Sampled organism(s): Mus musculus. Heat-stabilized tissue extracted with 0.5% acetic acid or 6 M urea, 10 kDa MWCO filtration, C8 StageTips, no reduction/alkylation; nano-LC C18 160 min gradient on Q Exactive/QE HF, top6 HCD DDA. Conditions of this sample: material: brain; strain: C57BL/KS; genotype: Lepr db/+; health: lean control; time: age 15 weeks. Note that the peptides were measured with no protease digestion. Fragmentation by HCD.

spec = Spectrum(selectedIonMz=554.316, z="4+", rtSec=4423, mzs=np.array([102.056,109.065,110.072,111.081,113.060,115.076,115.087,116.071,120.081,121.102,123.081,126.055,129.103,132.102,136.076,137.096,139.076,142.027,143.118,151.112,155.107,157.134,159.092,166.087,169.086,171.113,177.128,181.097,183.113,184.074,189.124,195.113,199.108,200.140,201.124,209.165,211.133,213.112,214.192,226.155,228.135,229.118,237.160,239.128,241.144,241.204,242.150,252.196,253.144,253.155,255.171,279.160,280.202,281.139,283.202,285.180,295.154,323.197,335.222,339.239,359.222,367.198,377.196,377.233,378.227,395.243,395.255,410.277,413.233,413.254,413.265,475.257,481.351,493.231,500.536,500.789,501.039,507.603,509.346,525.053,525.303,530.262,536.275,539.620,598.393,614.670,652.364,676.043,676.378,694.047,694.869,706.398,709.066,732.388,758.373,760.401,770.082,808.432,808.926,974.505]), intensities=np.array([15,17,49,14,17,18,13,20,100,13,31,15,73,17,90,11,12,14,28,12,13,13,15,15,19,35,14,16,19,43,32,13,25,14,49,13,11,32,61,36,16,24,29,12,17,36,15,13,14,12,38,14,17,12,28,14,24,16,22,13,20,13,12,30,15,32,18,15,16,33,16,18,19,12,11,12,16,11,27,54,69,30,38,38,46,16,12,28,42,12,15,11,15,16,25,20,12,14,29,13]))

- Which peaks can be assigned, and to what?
  189.124 (y(2)); 598.393 (y(6)); 706.398 (y(19)(3+)); 195.113 (b(2)); 367.198 (b(4)); 530.262 (b(5)); 758.373 (b(7)); 694.869 (b(12)(2+)); 808.926 (b(14)(2+)); 539.620 (b(14)(3+)); 614.670 (b(16)(3+)); 652.364 (b(17)(3+)); 676.043 (b(18)(3+)); 709.066 (b(19)(3+)); 171.113 (y(2)-H2O); 242.150 (y(3)-H2O); 339.239 (internal PKI); 410.277 (internal PKIA); 413.265 (internal RQK); 509.346 (internal PKIAV); 120.081 (immonium F); 136.076 (immonium Y); 676.378 (b(18)(3+) isotope)

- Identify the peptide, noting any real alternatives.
  PPTAYIDFARQKLDPKIAVA - confident

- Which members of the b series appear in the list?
  b2, b4, b5, b7, b12, b14, b16, b17, b18 and b19.

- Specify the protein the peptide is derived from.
  Triosephosphate isomerase (Tpi1, P17751), residues 44 to 63.